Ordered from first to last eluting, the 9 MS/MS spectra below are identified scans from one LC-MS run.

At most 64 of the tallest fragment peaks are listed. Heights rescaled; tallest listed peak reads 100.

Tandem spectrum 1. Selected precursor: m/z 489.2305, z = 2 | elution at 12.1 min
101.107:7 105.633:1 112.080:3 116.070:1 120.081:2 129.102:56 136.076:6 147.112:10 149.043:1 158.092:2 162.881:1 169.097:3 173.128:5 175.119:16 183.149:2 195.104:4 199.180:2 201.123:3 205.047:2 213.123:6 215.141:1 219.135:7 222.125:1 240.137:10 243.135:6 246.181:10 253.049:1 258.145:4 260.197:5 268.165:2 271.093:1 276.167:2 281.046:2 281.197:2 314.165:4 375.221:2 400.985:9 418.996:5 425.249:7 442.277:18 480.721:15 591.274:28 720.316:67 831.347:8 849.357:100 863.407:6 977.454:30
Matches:
- KEEC(mmts)PAVR, almost certain, 99%
Calculated monoisotopic mass: 976.4470 Da
Matched intensity: 65%
Order not fixed by the main ion series: P5-V7
Peak labels:
a1: 101.107
y1-NH3: 158.092
int. PA: 169.097
y1: 175.119
b2-H2O: 240.137
b2: 258.145
int. PAV: 268.165
y4-NH3: 425.249
y4: 442.277
p-NH3++: 480.721
y5: 591.274
y6: 720.316
y7-H2O: 831.347
y7: 849.357
p: 977.454

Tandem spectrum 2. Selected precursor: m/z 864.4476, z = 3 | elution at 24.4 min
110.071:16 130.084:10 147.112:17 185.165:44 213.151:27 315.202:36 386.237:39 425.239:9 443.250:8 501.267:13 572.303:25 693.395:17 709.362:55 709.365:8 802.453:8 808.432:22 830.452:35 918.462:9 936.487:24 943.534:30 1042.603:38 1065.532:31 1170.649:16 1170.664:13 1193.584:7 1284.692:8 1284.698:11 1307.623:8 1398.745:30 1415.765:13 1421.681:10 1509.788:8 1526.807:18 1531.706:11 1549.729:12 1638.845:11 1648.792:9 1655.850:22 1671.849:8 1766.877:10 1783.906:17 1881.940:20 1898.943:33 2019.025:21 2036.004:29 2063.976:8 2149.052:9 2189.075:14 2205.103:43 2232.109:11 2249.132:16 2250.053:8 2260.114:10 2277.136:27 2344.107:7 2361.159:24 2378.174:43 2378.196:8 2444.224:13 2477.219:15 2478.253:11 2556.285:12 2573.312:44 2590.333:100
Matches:
- IVETLHHLVQNNQEQVHADAPAK, almost certain, 99%
Calculated monoisotopic mass: 2590.3252 Da
Matched intensity: 64%
Order not fixed by the main ion series: V2-T4, P21-A22
Peak labels:
imm. H: 110.071
y1-NH3: 130.084
y1: 147.112
a2: 185.165
y3: 315.202
y4: 386.237
b4-H2O: 425.239
b4: 443.250
y5: 501.267
y6: 572.303
b6: 693.395
y7: 709.362
a7: 802.453
y8: 808.432
b7: 830.452
y9: 936.487
b8: 943.534
b9: 1042.603
y10: 1065.532
b10: 1170.664
y11: 1193.584
b11: 1284.698
y12: 1307.623
b12: 1398.745
y13: 1421.681
b13-NH3: 1509.788
b13: 1526.807
y14: 1549.729
y15: 1648.792
b14: 1655.850
b15-NH3: 1766.877
b15: 1783.906
y17: 1898.943
y18: 2036.004
b19-NH3: 2189.075
y20-H2O: 2232.109
a20: 2249.132
b20-NH3: 2260.114
b20: 2277.136
y21-H2O: 2361.159
y22: 2478.253

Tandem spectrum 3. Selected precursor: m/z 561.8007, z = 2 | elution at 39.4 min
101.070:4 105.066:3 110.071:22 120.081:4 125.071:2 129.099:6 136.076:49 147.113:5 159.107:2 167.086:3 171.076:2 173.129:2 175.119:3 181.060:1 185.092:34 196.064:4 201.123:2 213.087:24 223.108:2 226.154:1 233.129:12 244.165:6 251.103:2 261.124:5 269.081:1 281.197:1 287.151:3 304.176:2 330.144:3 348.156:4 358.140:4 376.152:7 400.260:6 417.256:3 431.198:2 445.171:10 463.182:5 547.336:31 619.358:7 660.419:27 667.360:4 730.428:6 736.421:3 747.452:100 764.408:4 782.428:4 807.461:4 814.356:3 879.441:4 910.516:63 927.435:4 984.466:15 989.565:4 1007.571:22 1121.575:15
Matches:
- DPYSIFRPK, almost certain, 99%
Calculated monoisotopic mass: 1121.5869 Da
Matched intensity: 78%
Order not fixed by the main ion series: none
Peak labels:
imm. F: 120.081
imm. Y: 136.076
y1: 147.113
int. SI-CO: 173.129
a2: 185.092
int. SI: 201.123
b2: 213.087
int. YS-CO: 223.108
y2-H2O: 226.154
int. PY-CO: 233.129
y2: 244.165
int. YS: 251.103
int. PY: 261.124
int. FR: 304.176
a3: 348.156
b3-H2O: 358.140
b3: 376.152
y3: 400.260
b4-H2O: 445.171
b4: 463.182
y4: 547.336
y5: 660.419
y6-NH3: 730.428
y6: 747.452
int. PYSIFR: 764.408
b7: 879.441
y7: 910.516
y8-H2O: 989.565
y8: 1007.571

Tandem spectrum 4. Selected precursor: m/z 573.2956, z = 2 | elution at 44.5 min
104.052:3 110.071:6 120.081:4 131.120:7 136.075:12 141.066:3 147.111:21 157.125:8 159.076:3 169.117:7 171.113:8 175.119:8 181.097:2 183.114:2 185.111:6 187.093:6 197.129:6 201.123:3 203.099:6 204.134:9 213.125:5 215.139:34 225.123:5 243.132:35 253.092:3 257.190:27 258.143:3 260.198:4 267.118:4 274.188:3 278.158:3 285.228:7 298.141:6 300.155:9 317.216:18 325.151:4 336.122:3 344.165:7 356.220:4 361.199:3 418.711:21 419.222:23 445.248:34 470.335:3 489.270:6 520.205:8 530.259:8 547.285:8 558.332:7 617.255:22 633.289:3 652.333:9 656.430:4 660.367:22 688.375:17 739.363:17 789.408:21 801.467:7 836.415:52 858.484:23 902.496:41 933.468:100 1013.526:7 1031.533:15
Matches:
- (ac)-AVPPSYGDLGK, almost certain, 99%
Calculated monoisotopic mass: 1144.5764 Da
Matched intensity: 38%
Order not fixed by the main ion series: A1-V2, G7-D8
Peak labels:
imm. Y: 136.075
y1: 147.111
y2: 204.134
b2: 213.125
y3: 317.216
y8++: 418.711
y5: 489.270
int. PSYGD: 520.205
int. PPSYGD: 617.255
int. PSYGDL: 633.289
y6: 652.333
y7: 739.363
y8: 836.415
y9: 933.468
Likely also present: IELELQTGNK/2 at m/z 572.81, with b2 243.132, b3 356.220, y4 419.222, y5 547.285, y6 660.367, y7 789.408, y8 902.496, y9 1031.533

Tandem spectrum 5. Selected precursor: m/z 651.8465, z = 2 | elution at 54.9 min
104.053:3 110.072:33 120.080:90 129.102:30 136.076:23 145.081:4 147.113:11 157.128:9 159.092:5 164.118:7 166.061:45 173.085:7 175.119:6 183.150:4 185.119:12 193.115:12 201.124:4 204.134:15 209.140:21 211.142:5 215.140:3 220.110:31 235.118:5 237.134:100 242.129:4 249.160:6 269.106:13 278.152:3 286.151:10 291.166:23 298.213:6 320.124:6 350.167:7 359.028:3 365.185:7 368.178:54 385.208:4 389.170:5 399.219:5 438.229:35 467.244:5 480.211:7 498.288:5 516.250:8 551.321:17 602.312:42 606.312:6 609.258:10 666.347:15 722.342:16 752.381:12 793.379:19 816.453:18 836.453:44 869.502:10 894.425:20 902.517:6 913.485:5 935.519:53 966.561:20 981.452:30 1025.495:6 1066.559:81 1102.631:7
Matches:
- VHMVGIDIFSGK, almost certain, 99%
Calculated monoisotopic mass: 1301.6802 Da
Matched intensity: 62%
Order not fixed by the main ion series: G5-I6
Peak labels:
imm. M: 104.053
imm. H: 110.072
imm. F: 120.080
y1-H2O: 129.102
y1: 147.113
y2: 204.134
a2: 209.140
b2: 237.134
int. HM: 269.106
y3: 291.166
b3-H2O: 350.167
b3: 368.178
int. VGID: 385.208
y4: 438.229
b4: 467.244
y5: 551.321
y11++: 602.312
y6: 666.347
b7: 752.381
y8: 836.453
y9: 935.519
y10: 1066.559

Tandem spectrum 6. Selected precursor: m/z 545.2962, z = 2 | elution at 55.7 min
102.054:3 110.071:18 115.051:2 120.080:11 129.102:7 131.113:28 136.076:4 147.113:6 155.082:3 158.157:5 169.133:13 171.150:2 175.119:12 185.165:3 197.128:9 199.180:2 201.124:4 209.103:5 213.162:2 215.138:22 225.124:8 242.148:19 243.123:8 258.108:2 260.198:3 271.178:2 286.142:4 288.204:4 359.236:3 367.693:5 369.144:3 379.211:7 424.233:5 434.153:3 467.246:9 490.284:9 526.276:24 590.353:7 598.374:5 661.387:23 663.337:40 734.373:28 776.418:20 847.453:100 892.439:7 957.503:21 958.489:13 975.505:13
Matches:
- ELLAHFFGR, almost certain, 99%
Calculated monoisotopic mass: 1088.5767 Da
Matched intensity: 52%
Order not fixed by the main ion series: E1-L2, F7-G8
Peak labels:
a1: 102.054
imm. H: 110.071
imm. F: 120.080
y1: 175.119
int. AH: 209.103
a2: 215.138
b2-H2O: 225.124
y6++: 367.693
y3: 379.211
y7++: 424.233
y4: 526.276
y5: 663.337
y6: 734.373
y7: 847.453

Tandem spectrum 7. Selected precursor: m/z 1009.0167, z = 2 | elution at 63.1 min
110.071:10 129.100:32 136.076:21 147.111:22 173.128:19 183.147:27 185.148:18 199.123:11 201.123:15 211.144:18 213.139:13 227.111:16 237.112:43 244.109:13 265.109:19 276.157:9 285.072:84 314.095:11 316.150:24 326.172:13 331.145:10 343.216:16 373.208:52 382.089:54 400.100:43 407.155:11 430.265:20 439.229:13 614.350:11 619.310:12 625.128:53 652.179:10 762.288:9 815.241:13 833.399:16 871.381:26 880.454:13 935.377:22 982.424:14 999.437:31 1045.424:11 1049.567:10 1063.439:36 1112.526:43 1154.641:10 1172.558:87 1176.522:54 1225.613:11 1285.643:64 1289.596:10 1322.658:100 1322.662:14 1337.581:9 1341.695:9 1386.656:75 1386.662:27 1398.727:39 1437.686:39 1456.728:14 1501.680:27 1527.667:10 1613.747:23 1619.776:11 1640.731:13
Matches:
- IVENYLIYENEVVYTR, highly likely, 90%
Calculated monoisotopic mass: 2016.0204 Da
Matched intensity: 15%
Order not fixed by the main ion series: I1-Y5, Y8-E9, N10-V13, Y14-R16
Peak labels:
imm. Y: 136.076
y3: 439.229
b5: 619.310
y7: 880.454
y9: 1172.558
y10: 1285.643
y11: 1398.727

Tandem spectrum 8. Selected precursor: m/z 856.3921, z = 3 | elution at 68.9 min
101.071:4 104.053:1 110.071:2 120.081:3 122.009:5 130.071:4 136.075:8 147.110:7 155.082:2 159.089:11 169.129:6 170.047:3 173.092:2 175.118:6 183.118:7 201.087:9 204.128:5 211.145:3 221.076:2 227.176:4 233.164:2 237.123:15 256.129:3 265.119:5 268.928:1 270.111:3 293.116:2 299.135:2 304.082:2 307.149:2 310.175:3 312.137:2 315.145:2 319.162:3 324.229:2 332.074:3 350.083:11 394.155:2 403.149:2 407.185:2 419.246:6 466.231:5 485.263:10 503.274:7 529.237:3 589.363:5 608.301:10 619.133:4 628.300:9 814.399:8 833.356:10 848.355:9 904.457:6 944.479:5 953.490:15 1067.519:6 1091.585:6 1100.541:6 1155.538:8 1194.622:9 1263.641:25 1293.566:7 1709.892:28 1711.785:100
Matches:
- RADEGVSVSAQQC(mmts)GLDYLYFDGK, highly likely, 90%
Calculated monoisotopic mass: 2566.1468 Da
Matched intensity: 14%
Order not fixed by the main ion series: R1-G5, S7-V8, S9-Q11, Q12-L18, D21-G22
Peak labels:
imm. Q: 101.071
imm. F: 120.081
imm. Y: 136.075
y1: 147.110
b5++: 265.119
y5++: 315.145
y3: 319.162
y4: 466.231
b5: 529.237
b6: 628.300
b8: 814.399
b11: 1100.541

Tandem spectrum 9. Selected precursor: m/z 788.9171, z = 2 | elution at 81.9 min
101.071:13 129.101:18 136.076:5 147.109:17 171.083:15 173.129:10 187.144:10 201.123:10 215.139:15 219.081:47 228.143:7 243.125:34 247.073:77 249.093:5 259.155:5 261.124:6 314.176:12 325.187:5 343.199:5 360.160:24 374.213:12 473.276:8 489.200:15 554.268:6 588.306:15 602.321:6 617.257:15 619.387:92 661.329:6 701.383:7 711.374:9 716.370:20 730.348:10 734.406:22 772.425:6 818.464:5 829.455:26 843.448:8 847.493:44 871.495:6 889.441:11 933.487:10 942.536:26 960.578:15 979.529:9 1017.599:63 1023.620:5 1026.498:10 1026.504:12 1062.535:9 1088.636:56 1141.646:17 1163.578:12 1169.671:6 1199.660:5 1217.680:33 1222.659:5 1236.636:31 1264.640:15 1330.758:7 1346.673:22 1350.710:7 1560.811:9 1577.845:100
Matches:
- DMLEAGILDPYLVK, almost certain, 99%
Calculated monoisotopic mass: 1575.8218 Da
Matched intensity: 48%
Order not fixed by the main ion series: D1-M2, P10-K14
Peak labels:
y1-H2O: 129.101
imm. Y: 136.076
a2: 219.081
b2: 247.073
int. PY: 261.124
b3: 360.160
int. PYLV: 473.276
b4: 489.200
b6: 617.257
y5: 619.387
b7: 730.348
y6: 734.406
y7: 847.493
y8: 960.578
y9: 1017.599
y10: 1088.636
y11-H2O: 1199.660
y11: 1217.680
y12: 1330.758
Likely also present: NQILNLTTDNANILLQIDNAR/3 at m/z 789.76, with y5 588.306, y6 716.370, y7 829.455, y8 942.536, y10 1169.671

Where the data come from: The biological material was derived from Acipenser baerii. Protease: trypsin. MS/MS acquired on Orbitrap Exploris 480.